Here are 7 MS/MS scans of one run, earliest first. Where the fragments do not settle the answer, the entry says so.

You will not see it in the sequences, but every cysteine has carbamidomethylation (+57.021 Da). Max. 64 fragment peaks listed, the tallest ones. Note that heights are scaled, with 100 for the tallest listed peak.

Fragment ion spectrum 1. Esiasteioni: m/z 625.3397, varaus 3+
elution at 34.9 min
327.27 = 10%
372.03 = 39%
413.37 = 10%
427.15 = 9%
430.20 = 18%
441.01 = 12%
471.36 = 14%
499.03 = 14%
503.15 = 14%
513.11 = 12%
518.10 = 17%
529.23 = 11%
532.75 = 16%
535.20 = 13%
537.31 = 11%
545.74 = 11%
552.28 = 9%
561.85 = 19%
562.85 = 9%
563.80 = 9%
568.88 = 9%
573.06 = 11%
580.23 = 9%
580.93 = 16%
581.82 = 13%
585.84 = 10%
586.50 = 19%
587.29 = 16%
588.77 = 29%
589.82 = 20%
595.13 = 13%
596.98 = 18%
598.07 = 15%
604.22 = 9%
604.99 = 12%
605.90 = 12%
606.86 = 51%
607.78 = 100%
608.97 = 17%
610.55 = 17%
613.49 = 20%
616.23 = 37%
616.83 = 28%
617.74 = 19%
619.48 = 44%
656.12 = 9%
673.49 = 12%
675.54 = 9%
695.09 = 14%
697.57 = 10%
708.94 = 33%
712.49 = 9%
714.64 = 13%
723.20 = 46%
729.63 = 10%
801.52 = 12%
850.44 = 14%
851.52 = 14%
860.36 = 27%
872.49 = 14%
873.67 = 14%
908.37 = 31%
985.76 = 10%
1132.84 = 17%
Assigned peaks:
- y4, 430.20
- y6, 586.50
- y8, 801.52
- y10, 985.76
- y11, 1132.84
- b5, 471.36
- b7^2+, 372.03
- b11^2+, 580.93
- b13^2+, 673.49
- b14^2+, 723.20
- y4-17, 413.37
- y9 or b8-17, 872.49
- precursor-18^3+, 619.48
Ranked matches:
1. RAAATRDFLASQGVPASR: 99%
Stretches of unproven order: R1-T5, R6-D7, L9-A10, P15-R18

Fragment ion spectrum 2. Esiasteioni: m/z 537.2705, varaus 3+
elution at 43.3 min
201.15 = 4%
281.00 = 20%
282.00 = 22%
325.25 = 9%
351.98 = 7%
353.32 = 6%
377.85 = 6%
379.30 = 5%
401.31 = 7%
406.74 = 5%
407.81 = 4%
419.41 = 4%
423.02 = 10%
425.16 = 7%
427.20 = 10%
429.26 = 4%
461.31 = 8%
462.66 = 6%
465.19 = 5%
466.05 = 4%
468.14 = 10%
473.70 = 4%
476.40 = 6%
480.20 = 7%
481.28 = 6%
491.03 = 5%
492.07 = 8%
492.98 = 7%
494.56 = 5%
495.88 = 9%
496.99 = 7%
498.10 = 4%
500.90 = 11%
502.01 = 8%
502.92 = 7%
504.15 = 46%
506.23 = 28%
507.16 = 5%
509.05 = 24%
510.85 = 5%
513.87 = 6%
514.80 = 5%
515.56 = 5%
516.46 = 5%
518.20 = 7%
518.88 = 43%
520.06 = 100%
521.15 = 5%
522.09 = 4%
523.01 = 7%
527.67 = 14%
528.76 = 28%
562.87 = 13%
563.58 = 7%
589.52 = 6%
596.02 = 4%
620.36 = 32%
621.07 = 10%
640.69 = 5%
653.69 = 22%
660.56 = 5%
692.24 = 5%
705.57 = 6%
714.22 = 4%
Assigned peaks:
- y9^2+, 427.20
- y12^2+, 562.87
- y13^2+, 620.36
- b2, 201.15
- b11^2+, 500.90
- b5-18, 468.14
- y11^2+ or y5-17, 506.23
Ranked matches:
1. EAGLDLSAVSGSGPHGR: 98%
Stretches of unproven order: E1-A2, G3-L4, L6-A8, V9-G11, S12-R17

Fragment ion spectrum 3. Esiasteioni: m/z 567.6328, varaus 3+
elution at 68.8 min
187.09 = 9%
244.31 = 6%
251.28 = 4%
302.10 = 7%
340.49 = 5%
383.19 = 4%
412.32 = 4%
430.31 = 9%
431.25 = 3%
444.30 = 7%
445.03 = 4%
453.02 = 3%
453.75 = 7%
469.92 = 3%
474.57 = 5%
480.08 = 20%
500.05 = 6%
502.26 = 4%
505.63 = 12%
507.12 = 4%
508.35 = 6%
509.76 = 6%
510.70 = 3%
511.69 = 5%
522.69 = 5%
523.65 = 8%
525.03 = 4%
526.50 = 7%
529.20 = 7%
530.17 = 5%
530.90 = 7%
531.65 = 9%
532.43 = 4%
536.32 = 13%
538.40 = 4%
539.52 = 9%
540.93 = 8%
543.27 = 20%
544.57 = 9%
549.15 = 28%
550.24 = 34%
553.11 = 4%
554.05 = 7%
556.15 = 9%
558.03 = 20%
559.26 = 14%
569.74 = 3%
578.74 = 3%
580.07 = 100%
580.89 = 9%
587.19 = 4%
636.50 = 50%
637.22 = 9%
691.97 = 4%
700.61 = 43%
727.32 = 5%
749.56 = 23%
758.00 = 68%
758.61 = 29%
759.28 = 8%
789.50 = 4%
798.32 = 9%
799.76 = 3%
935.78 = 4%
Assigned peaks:
- y8^2+, 444.30
- y9^2+, 480.08
- y10^2+, 536.32
- y11^2+, 580.07
- y12^2+, 636.50
- y13^2+, 700.61
- y14^2+, 758.00
- b2, 187.09
- b3, 302.10
- b4, 430.31
- b5, 543.27
- b11^2+, 550.24
- b4 isotope, 431.25
Ranked matches:
1. DADQLSIAGVEKELGR: 98%
Stretches of unproven order: D1-A2, G9-E11, K12-R16

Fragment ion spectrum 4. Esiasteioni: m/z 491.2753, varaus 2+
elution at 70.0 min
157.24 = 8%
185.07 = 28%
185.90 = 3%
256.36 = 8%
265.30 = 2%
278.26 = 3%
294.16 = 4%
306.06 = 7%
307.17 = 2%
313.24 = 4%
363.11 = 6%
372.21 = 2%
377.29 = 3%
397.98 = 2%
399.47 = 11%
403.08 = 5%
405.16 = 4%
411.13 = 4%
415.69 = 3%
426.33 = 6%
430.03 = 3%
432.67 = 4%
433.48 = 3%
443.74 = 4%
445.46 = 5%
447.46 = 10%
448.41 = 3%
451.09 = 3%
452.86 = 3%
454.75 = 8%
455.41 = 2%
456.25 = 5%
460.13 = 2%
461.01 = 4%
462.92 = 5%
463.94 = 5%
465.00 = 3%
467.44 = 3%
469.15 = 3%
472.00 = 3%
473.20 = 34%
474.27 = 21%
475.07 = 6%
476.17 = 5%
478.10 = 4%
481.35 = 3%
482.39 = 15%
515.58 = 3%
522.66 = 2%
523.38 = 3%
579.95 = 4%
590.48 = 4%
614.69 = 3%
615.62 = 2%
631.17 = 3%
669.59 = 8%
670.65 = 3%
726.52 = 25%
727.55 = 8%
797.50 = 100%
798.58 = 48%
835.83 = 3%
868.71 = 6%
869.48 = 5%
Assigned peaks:
- y5, 669.59
- y6, 726.52
- y7, 797.50
- y7^2+, 399.47
- y8, 868.71
- b2, 185.07
- b3, 256.36
- b4, 313.24
- a2, 157.24
- precursor-18^2+, 482.39
- y6 isotope, 727.55
- y7 isotope, 798.58
Ranked matches:
1. LAAGFDLFK: 95%
Stretches of unproven order: F5-K9

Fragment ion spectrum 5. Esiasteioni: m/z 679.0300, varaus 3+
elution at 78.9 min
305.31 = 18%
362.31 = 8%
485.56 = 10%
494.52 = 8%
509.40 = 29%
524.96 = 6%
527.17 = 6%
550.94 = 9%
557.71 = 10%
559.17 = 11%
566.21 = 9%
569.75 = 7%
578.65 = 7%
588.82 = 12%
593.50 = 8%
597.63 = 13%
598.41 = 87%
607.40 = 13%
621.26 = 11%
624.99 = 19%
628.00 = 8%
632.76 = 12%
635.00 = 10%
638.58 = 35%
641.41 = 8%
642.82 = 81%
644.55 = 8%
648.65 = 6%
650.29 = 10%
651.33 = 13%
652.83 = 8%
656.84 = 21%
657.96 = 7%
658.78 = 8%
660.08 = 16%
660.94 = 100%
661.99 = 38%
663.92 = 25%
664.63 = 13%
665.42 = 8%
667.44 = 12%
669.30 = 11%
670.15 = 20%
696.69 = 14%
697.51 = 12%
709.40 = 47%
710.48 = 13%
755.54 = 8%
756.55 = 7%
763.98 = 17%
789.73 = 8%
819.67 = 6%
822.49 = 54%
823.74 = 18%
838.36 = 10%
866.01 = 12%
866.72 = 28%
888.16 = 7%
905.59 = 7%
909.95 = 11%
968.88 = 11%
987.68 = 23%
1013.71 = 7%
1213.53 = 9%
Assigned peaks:
- y3, 305.31
- y4, 362.31
- y5, 509.40
- y6, 638.58
- y7, 709.40
- y8, 822.49
- y20^2+, 968.88
- b8, 756.55
- b11, 1013.71
- b13^2+, 607.40
- b14^2+, 663.92
- b16^2+, 763.98
- b18^2+, 866.01
- b13-18^2+, 598.41
- y7 isotope, 710.48
Ranked matches:
1. VSVGQTAIAGETVLAEFGSAK: 99%
Stretches of unproven order: S2-I8, A9-E11, T12-V13, S19-K21

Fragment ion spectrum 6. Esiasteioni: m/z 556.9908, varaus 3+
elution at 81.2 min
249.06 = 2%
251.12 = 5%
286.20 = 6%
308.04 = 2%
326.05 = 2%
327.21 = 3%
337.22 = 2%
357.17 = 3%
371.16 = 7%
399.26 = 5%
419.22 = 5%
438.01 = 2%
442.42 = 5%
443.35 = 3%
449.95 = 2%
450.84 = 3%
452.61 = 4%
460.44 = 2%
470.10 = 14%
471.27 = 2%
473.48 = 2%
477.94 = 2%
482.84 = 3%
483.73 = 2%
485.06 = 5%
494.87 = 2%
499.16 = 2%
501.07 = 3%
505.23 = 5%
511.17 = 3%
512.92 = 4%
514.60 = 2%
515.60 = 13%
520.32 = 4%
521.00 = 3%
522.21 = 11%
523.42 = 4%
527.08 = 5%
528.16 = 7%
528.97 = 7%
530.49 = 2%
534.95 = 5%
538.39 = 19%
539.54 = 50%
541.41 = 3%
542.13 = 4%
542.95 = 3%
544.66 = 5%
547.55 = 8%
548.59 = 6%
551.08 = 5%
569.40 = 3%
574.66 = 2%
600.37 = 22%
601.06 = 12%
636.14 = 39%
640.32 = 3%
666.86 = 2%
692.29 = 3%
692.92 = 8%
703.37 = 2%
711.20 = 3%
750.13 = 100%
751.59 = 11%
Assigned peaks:
- y9^2+, 515.60
- y11^2+, 600.37
- y12^2+, 636.14
- y14^2+, 750.13
- y15^3+, 538.39
- b3, 286.20
- b4, 399.26
- b5, 470.10
- b6, 569.40
- b7, 640.32
- b11-18^2+, 539.54
- b5 isotope, 471.27
Ranked matches:
1. GIDLAVAEVVKDLQAK: 95%
Stretches of unproven order: E8-K16

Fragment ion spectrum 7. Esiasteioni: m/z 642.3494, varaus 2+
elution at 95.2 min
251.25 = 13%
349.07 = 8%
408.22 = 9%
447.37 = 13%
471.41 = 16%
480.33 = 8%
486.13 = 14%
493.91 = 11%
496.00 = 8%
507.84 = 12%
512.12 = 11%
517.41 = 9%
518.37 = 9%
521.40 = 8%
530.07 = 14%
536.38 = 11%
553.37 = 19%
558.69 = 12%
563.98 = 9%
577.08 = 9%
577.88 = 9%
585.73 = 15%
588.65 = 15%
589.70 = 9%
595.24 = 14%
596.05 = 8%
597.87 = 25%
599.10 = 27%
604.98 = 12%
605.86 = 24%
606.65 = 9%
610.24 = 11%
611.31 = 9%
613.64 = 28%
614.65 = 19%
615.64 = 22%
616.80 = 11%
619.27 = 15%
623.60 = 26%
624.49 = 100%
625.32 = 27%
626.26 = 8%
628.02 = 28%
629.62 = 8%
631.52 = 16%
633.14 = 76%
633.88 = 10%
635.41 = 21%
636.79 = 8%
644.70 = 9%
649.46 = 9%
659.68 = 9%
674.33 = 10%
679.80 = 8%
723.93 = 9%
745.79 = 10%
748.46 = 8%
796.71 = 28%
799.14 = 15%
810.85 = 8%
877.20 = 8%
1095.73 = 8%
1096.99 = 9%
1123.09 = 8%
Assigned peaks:
- y6, 635.41
- y7, 748.46
- b5, 536.38
- b6, 649.46
- b10, 1095.73
- b4-18, 447.37
- precursor-18^2+, 633.14
Ranked matches:
1. YLSTALFEGLGL: 60%

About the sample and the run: Digestion protease: trypsin. Spectra were acquired on LTQ Orbitrap Elite. Fragments were measured at unit resolution, so match them within 0.5 m/z.